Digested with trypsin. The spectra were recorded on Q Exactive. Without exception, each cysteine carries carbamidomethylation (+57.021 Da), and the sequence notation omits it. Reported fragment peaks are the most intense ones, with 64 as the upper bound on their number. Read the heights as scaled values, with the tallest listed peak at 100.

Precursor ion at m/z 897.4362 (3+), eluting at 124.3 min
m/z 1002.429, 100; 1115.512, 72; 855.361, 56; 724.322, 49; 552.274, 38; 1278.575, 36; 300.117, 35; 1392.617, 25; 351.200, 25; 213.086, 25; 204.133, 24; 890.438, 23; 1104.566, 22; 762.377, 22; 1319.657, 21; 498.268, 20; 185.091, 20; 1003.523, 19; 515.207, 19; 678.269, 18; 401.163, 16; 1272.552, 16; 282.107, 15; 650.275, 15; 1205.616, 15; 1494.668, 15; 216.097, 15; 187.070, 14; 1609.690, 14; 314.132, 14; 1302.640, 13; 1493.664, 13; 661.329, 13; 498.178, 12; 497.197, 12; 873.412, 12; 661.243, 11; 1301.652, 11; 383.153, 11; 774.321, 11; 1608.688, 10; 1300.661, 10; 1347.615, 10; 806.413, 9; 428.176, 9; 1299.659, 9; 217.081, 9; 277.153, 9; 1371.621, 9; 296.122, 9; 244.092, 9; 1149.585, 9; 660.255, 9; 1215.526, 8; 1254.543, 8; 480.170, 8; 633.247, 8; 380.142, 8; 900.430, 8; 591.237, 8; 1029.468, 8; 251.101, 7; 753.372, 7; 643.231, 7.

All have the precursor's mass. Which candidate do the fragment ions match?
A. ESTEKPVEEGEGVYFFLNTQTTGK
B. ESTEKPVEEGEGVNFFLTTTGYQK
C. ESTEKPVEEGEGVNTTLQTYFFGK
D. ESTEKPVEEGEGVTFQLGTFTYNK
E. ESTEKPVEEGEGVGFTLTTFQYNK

Answer: C

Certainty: confident
Marked peaks:
y(2): 204.133
y(3): 351.200
y(4): 498.268
y(5): 661.329
y(6): 762.377
y(7): 890.438
y(8): 1003.523
y(9): 1104.566
y(10): 1205.616
y(11): 1319.657
b(2): 217.081
b(8): 900.430
b(9): 1029.468
b(11): 1215.526
b(12): 1272.552
b(13): 1371.621
y(7)-17: 873.412
y(11)-18: 1301.652
y(11)-17: 1302.640
b(3)-18: 300.117
b(7)-18: 753.372
b(12)-18: 1254.543
GEG internal: 244.092